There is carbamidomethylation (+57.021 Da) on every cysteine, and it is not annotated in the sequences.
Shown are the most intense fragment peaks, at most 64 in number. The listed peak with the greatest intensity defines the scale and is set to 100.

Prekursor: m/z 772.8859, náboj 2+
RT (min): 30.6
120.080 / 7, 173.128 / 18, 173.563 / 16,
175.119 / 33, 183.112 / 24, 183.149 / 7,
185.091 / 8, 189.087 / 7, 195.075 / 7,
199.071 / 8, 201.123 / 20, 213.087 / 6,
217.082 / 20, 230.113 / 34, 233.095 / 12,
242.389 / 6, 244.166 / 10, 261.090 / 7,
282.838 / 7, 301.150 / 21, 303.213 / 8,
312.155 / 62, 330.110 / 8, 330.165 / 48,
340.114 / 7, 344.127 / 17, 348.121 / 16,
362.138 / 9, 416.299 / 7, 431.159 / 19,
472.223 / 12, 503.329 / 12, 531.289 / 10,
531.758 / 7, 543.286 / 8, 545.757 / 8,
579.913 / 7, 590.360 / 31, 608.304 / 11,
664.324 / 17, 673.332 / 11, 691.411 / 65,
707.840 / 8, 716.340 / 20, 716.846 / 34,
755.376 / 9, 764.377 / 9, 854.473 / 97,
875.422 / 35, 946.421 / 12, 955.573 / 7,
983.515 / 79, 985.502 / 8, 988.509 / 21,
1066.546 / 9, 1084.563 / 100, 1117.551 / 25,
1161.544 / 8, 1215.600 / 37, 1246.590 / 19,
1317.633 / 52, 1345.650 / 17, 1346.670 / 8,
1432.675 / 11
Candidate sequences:
  LSEMTEYTSSLKR (confidence 99%)
Molecular formula: C65H109N17O24S
Monoisotopic mass: 1543.7552 Da
Precursor error: +1.3 ppm
Matched intensity: 63%
Bond coverage: 12 of 12
Fragment assignments:
120.080 / 7 (?), 173.128 / 18 (a2), 173.563 / 16 (?),
175.119 / 33 (y1), 183.112 / 24 (b2-H2O), 183.149 / 7 (?),
185.091 / 8 (?), 189.087 / 7 (internal-TS), 195.075 / 7 (?),
199.071 / 8 (internal-SE-H2O), 201.123 / 20 (b2), 213.087 / 6 (?),
217.082 / 20 (internal-SE), 230.113 / 34 (?), 233.095 / 12 (internal-MT),
242.389 / 6 (?), 244.166 / 10 (?), 261.090 / 7 (internal-EM),
282.838 / 7 (?), 301.150 / 21 (?), 303.213 / 8 (y2),
312.155 / 62 (b3-H2O), 330.110 / 8 (internal-SEM-H2O), 330.165 / 48 (b3),
340.114 / 7 (?), 344.127 / 17 (internal-EMT-H2O), 348.121 / 16 (internal-SEM),
362.138 / 9 (internal-EMT), 416.299 / 7 (y3), 431.159 / 19 (?),
472.223 / 12 (?), 503.329 / 12 (y4), 531.289 / 10 (?),
531.758 / 7 (?), 543.286 / 8 (?), 545.757 / 8 (?),
579.913 / 7 (?), 590.360 / 31 (y5), 608.304 / 11 (y10^2+),
664.324 / 17 (?), 673.332 / 11 (?), 691.411 / 65 (y6),
707.840 / 8 (?), 716.340 / 20 (y12^2+), 716.846 / 34 (y12^2+ M+1),
755.376 / 9 (?), 764.377 / 9 (precursor-NH3^2+), 854.473 / 97 (y7),
875.422 / 35 (?), 946.421 / 12 (?), 955.573 / 7 (?),
983.515 / 79 (y8), 985.502 / 8 (?), 988.509 / 21 (?),
1066.546 / 9 (y9-H2O), 1084.563 / 100 (y9), 1117.551 / 25 (?),
1161.544 / 8 (?), 1215.600 / 37 (y10), 1246.590 / 19 (?),
1317.633 / 52 (?), 1345.650 / 17 (?), 1346.670 / 8 (?),
1432.675 / 11 (?)

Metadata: Cleaved with trypsin. Mass spectrometer: Orbitrap Fusion.